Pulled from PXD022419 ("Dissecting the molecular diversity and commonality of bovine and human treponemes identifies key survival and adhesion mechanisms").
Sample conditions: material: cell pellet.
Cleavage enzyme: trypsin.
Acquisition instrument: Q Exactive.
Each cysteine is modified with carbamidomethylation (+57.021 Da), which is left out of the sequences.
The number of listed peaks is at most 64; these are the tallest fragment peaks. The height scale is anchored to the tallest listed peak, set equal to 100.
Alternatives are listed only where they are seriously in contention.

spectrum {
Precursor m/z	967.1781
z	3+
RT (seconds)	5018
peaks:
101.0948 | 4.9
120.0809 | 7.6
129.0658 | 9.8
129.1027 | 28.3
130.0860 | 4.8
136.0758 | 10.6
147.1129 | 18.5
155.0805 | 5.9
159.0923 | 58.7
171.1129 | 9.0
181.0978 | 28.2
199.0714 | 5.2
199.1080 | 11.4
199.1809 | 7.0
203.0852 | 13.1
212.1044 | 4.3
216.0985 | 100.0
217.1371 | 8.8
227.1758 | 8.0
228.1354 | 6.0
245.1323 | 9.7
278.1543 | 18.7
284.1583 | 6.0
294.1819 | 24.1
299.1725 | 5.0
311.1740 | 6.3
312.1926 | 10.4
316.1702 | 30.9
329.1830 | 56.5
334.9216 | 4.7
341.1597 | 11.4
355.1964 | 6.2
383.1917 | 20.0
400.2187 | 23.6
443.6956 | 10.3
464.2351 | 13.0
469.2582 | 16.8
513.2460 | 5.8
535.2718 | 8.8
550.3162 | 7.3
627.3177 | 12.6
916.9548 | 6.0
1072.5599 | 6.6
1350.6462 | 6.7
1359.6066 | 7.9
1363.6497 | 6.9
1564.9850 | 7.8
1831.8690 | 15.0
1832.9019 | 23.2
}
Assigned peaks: 147.11 y1, 278.15 y2, 464.24 y3, 535.27 y4, 1363.65 y12, 216.10 b2, 329.18 b3, 400.22 b4, 129.10 y1-H2O, 130.09 y1-NH3, 316.17 y5-NH3++, 199.07 b2-NH3, 311.17 b3-H2O, 383.19 b4-NH3, 513.25 b5-H2O, 627.32 b6-NH3, 155.08 int. PG, 171.11 int. PT-CO, 181.10 int. PT-H2O, 199.11 int. PT, 199.18 int. LI-CO, 203.09 int. AM, 217.14 int. ML-CO, 227.18 int. LI, 228.14 int. NL, 245.13 int. ML, 294.18 int. IPT-H2O, 299.17 int. NLA, 312.19 int. IPT, 341.16 int. PGW, 469.26 int. PGWK, 159.09 imm(W)
Peptide matches: {"TNLAMLIPTLPGWKVETVGDDIAWMK": "toss-up, 45%", "TNLAMLIPTIPGWKVETVGDDIAWMK": "toss-up, 45%"}
I/L variants: identical fragment masses.
Measured neutral mass: 2898.512 Da